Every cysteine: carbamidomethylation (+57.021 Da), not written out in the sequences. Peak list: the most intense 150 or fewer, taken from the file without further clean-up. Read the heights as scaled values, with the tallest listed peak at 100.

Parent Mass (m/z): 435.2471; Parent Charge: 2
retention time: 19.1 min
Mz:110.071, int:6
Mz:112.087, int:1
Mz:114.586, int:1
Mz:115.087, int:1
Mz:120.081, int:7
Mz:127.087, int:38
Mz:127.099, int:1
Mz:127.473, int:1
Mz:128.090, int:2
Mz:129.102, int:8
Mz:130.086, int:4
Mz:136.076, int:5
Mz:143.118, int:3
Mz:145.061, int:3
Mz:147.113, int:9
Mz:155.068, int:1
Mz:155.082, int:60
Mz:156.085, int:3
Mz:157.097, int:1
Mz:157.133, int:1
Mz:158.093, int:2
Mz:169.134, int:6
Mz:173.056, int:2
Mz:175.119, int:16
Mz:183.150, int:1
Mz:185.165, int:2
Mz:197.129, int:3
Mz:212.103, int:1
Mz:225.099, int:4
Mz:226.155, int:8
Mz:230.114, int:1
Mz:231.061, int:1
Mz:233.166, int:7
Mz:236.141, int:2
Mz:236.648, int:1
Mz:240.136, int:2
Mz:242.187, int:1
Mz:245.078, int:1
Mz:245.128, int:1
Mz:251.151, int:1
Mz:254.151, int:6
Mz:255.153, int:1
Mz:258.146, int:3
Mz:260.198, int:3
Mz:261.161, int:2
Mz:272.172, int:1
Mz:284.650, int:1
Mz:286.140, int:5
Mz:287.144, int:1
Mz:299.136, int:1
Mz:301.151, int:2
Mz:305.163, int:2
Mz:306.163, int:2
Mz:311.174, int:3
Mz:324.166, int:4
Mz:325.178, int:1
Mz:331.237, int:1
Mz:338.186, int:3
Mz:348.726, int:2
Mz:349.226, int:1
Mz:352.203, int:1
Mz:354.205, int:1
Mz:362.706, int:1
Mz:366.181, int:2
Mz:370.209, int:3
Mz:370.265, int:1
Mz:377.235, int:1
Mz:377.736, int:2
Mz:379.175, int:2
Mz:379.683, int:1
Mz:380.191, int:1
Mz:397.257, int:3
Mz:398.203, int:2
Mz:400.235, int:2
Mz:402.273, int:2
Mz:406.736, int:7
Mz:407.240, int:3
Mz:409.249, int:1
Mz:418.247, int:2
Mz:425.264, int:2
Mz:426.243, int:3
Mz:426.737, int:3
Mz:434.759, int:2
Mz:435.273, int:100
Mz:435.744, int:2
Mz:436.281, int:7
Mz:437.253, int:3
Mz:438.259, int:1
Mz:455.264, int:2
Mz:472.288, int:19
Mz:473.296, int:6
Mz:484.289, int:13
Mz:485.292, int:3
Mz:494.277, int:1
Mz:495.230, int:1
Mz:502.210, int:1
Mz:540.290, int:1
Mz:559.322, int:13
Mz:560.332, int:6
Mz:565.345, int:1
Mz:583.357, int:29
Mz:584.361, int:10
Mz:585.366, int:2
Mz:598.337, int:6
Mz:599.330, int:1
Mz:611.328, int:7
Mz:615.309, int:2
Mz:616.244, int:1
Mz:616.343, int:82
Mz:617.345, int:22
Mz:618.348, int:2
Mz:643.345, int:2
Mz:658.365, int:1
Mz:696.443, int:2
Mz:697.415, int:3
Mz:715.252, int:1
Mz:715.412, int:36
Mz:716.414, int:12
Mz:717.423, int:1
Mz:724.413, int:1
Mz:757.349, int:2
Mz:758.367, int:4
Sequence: GPVGSPLSR
Est. probability: 99%
Other contenders: n/a
Theoretical neutral mass: 868.4767 Da | Error: +3.4 ppm | Intensity explained: 54% | Protein match: Phosphoenolpyruvate carboxykinase [GTP], mitochondrial (Pck2, Q8BH04) | Location: 165-173 | Organism: Mus musculus
Matched peaks:
mz,ion
112.087,imm R-NH3
127.087,a2
128.090,a2 isotope
129.102,int. VG-CO
145.061,int. GS
155.082,b2
156.085,b2 isotope
157.097,int. VG
158.093,y1-NH3
169.134,int. PV-CO
175.119,y1
197.129,int. PV
226.155,a3
236.141,b3-H2O
236.648,y4++
245.128,y2-NH3
254.151,b3
255.153,b3 isotope
311.174,b4
370.209,a5
380.191,b5-H2O
398.203,b5
406.736,y8++
407.240,y8++ isotope
426.243,parent-H2O++
426.737,parent-NH3++
455.264,y4-NH3
472.288,y4
473.296,y4 isotope
559.322,y5
598.337,y6-H2O
616.343,y6
617.345,y6 isotope
618.348,y6 2nd isotope
715.412,y7
716.414,y7 isotope
717.423,y7 2nd isotope

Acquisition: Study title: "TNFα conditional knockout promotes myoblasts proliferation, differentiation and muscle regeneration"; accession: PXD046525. Derived from Mus musculus. Digest: trypsin. Mass spectrometer: Orbitrap Exploris 480. Fragmentation method: HCD.